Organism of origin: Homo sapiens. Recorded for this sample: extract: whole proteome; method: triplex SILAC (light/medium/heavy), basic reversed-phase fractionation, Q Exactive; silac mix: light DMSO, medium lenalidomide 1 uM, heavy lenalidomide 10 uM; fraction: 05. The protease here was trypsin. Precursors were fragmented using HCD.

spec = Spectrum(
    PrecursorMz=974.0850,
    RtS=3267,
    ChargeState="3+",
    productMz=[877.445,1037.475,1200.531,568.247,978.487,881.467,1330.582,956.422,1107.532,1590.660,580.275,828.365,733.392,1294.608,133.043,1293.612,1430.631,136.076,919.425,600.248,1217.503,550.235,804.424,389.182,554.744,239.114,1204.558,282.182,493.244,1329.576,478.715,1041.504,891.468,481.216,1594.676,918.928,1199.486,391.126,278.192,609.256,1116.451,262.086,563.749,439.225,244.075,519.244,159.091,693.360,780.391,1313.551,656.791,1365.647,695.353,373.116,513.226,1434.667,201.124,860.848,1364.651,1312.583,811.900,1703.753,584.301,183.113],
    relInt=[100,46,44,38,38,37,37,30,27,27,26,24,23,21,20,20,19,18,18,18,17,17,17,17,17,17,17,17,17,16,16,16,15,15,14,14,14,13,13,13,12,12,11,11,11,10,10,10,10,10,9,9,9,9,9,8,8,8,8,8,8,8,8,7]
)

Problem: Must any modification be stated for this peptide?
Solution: Yes, record carbamidomethylation on C10, carbamidomethylation on C13 and carbamidomethylation on C17.

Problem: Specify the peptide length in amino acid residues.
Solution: Peptide length = 25 residues.

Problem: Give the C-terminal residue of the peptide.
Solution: K, that is, lysine.

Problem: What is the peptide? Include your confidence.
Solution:
- THNGASPYQC[+57.0215]TIC[+57.0215]TEYC[+57.0215]PSLSSMQK, 99%

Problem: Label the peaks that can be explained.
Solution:
mz,ion
133.043,imm C(cam)
136.076,imm Y
183.113,int. SL-H2O
201.124,int. SL
239.114,b2
244.075,int. C[+57.0215]T-H2O
262.086,int. C[+57.0215]T
373.116,int. C[+57.0215]TE-H2O
389.182,y3-NH3
391.126,int. C[+57.0215]TE
439.225,y8++
478.715,b9++
481.216,b5
493.244,y4
519.244,y9++
550.235,b6-H2O
568.247,b6
580.275,y5
600.248,b11-H2O++
609.256,b11++
656.791,b12-H2O++
693.360,y6
780.391,y7
828.365,b8
860.848,b15++
877.445,y8
956.422,b9
1037.475,y9
1116.451,b10
1199.486,b11-H2O
1200.531,y10
1217.503,b11
1312.583,b12-H2O
1313.551,b12-NH3
1329.576,y11
1330.582,b12
1430.631,y12
1590.660,y13
1703.753,y14